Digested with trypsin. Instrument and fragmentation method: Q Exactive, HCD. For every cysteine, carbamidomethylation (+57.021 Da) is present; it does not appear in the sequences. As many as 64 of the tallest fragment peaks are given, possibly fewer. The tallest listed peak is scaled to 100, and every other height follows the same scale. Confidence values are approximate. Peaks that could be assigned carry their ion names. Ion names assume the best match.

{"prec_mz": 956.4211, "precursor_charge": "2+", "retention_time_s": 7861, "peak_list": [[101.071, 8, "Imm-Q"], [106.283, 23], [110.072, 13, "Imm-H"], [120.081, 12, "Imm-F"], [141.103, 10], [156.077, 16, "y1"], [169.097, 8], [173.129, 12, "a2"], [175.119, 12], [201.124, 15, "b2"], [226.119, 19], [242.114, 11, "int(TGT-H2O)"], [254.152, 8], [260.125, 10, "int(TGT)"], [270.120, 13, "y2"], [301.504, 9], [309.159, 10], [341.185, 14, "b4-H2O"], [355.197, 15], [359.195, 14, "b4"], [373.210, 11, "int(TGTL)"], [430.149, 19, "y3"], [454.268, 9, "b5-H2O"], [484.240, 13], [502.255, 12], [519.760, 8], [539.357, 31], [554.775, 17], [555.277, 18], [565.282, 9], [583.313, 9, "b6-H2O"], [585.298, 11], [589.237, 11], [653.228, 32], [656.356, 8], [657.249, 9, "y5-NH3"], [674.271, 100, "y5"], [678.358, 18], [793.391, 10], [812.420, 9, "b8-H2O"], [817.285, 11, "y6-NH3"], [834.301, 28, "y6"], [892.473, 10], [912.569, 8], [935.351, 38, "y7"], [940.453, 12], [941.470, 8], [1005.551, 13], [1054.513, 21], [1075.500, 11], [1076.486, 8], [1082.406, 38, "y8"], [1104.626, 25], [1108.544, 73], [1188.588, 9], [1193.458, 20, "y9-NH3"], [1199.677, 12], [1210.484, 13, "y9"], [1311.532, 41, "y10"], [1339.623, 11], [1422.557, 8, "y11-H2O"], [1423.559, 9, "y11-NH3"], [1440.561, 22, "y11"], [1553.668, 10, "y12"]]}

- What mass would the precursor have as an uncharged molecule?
  1910.828 Da [(m/z − 1.00728) × 2].

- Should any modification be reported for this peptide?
  No modifications to list.

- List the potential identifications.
  VTGTLETQFTCPFCNH
Match confidence: 0.99

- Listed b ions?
  b2 and b4.

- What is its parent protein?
  Transcription elongation factor 1 homolog (ELOF1, A0A8V0XIL4, Gallus gallus), residues 26 to 41.